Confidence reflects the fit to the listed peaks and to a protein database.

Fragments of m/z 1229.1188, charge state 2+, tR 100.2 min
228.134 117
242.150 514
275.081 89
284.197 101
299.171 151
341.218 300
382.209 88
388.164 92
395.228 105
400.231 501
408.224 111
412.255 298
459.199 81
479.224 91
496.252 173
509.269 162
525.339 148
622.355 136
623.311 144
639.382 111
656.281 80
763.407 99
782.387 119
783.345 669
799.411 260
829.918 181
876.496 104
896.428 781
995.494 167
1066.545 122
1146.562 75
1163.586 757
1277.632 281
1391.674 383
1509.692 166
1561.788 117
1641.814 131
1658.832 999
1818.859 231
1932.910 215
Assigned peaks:
y_3 408.224
y_4 509.269
y_5 623.311
y_6 783.345
y_7 896.428
y_8 995.494
y_10 1163.586
y_11 1277.632
y_12 1391.674
y_15 1658.832
y_15(2+) 829.918
y_16 1818.859
y_17 1932.910
b_2 242.150
b_3 341.218
b_4 412.255
b_5 525.339
b_6 639.382
b_7 799.411
y_10-NH3 1146.562
y_15-NH3 1641.814
b_4-NH3 395.228
b_6-NH3 622.355
b_7-NH3 782.387
internal-QV 228.134
internal-NC[+57.0215] 275.081
internal-VAL 284.197
internal-QVA 299.171
internal-PGIN 382.209
internal-LNC[+57.0215] 388.164
internal-ALNC[+57.0215] 459.199
internal-PGINN 496.252
Proposed sequence: LQVALNC[+57.0215]PGINNPAVIC[+57.0215]NTNFK, confident
Mods: carbamidomethylation on C7 and carbamidomethylation on C17; Chemical formula: C106H173N31O32S2; Bonds covered: 15 of 21; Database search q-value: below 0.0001; Protein's organism: Nematostella vectensis; Order taken from the database: L1-Q2, P8-I10, P13-A14, N20-K22

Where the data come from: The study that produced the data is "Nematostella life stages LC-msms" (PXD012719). Biological source: Nematostella vectensis. Enzyme used for proteolysis: trypsin. Instrument: Q Exactive; fragmentation: HCD.